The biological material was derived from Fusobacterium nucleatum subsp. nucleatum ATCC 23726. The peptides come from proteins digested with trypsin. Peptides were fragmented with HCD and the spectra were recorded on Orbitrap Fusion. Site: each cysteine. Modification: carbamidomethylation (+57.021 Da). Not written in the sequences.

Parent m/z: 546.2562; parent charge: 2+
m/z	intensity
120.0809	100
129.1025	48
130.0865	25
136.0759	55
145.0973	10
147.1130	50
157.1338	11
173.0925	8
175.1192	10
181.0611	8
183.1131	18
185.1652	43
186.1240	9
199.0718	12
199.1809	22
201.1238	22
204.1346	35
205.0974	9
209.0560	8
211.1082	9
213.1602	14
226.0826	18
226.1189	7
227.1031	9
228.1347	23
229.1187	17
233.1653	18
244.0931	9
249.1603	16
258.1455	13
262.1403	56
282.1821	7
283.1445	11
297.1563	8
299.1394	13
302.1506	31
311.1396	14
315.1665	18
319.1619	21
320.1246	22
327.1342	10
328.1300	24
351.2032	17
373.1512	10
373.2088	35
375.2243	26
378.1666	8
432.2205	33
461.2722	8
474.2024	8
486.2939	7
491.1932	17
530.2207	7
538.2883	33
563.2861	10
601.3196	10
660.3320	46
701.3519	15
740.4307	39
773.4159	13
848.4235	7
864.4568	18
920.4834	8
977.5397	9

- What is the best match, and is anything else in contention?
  {"ENFYYIDK": "secure"}

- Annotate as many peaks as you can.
  immonium F 120.0809, y1-H2O 129.1025, y1-NH3 130.0865, immonium Y 136.0759, y1 147.1130, b2-H2O 226.0826, b2 244.0931, y2 262.1403, b3-H2O 373.1512, y3 375.2243, int. FYY 474.2024, y4 538.2883, y5 701.3519, y6 848.4235

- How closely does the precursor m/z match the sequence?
  We calculate m/z 546.2558, so the error is +0.7 ppm.

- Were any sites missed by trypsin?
  No, none.

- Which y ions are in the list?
  y1, y2, y3, y4, y5 and y6.

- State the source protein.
  AAA-ATPase-like domain-containing protein (HMPREF0397_0320, D5RAT5), residues 17 to 24.